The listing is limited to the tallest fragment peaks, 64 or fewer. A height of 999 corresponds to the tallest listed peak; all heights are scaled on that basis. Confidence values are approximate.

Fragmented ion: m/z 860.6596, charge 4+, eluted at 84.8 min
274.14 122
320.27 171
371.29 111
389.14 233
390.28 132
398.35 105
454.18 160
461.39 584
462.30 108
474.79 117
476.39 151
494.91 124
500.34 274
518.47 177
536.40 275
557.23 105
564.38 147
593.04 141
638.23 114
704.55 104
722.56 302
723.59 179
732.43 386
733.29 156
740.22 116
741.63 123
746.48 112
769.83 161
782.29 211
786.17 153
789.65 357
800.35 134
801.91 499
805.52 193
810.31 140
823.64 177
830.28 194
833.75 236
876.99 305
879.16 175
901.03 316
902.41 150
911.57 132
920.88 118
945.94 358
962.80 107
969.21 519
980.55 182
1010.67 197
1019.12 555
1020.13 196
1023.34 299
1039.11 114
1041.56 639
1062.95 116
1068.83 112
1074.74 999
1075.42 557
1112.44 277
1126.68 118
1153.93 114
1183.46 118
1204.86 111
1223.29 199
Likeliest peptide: AFTSEGFTSFSQIFHSSDLAIRDTFADASQR
P(correct): 99%
Modifications: none
Formula: C152H223N41O51
Error: -0.7 ppm
Explained intensity: 41%
Bonds covered: 12 of 30
Residues whose order the peaks leave open: A1-F2, S4-E5, G6-F7, T8-F10, S11-I13, S17-D18, L19-R22, D23-D27, A28-R31
Matched peaks: 320.27 = b(3); 461.39 = y(4); 462.30 = y(4) isotope; 536.40 = b(5); 732.43 = y(13)^2; 833.75 = y(15)^2; 876.99 = y(16)^2; 879.16 = b(16)-H2O^2; 901.03 = y(24)^3; 945.94 = y(17)^2; 969.21 = y(26)^3; 1010.67 = y(9); 1019.12 = y(18)^2; 1074.74 = y(29)^3; 1075.42 = b(10) or y(19)^2; 1183.46 = y(21)^2

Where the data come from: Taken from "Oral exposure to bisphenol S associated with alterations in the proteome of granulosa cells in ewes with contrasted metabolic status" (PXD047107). The sample is from Ovis aries. Recorded for this sample: strain: Ile-de-France; material: granulosa cells from preovulatory follicles; fraction: gel band 1. Peptides were generated by digestion with trypsin. Instrument used: LTQ Orbitrap Velos. MS2 resolution: low (0.5 m/z tolerance).